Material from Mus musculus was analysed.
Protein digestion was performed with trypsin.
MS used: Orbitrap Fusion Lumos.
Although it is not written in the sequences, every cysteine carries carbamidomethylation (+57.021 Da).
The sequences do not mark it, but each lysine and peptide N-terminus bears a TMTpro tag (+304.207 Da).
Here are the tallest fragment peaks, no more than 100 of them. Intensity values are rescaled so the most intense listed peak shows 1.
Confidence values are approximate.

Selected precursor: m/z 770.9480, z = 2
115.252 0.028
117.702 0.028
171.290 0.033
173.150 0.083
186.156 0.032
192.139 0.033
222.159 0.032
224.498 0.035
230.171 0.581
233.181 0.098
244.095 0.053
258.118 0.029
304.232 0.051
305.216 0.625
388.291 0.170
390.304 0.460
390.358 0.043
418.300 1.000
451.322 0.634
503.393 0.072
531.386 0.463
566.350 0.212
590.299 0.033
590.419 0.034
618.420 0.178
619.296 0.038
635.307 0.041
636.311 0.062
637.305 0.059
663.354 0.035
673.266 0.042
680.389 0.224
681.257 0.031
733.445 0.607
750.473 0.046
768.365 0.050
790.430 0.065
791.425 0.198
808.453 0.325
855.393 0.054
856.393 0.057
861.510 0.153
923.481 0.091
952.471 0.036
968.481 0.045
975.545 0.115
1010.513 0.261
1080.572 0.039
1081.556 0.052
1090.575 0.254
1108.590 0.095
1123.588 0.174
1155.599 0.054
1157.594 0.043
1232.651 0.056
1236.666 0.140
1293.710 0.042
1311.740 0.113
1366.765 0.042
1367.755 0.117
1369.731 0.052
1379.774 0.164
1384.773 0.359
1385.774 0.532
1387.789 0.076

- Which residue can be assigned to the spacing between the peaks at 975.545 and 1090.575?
  The gap is 115.030, which matches aspartate (D), residue mass 115.027.

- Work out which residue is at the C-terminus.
  Lysine, symbol K.

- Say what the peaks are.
  244.095: internal-DQ, 305.216: intact tag, 390.304: a1+, 418.300: b1+, 451.322: y1+, 503.393: a2+, 531.386: b2+, 566.350: y2+, 590.419: a3+, 618.420: b3+, 680.389: y3+, 733.445: b4+, 791.425: y4-NH3+, 808.453: y4+, 861.510: b5+, 923.481: y5+, 975.545: b6+, 1010.513: y6+, 1090.575: b7+, 1123.588: y7+

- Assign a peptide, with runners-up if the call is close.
  #1 LLSDQNDK	0.99

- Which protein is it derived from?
  Lamin-B2 (Lmnb2, P21619), residues 269 to 276.

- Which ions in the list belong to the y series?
  y1, y2, y3, y4, y5, y6 and y7.

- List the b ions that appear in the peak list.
  b1, b2, b3, b4, b5, b6 and b7.